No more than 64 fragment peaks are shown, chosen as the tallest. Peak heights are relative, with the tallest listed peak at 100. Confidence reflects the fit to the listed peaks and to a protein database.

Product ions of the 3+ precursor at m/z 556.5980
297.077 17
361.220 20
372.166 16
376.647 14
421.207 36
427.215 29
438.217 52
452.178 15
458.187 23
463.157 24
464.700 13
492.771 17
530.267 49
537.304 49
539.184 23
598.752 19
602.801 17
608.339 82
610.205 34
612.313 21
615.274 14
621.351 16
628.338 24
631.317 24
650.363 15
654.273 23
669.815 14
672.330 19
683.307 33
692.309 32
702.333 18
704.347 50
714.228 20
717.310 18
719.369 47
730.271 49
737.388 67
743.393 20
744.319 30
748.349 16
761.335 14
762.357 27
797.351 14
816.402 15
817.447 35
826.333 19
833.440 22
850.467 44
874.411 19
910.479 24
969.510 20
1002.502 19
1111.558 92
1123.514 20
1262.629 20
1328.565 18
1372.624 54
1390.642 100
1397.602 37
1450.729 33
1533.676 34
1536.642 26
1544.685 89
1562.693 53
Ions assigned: y4 537.304; y5 608.339; y6 761.335; y7 874.411; y8 1002.502; y9²⁺ 530.267; y3-NH3 421.207; y6-NH3 744.319; y6-H2O²⁺ 372.166; y10-H2O²⁺ 602.801
Rank 1: TNETYGKLEAVQYK + an aluminium ion in place of three protons (+23.958 Da) (site open)
Estimated probability: 40%
Measured neutral mass: 1666.772 Da

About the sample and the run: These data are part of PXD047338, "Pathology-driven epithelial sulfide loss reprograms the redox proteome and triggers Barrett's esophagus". The sample is from Homo sapiens. Sample conditions: material: esophageal biopsy. Proteins were digested with trypsin. Instrument: timsTOF Pro 2.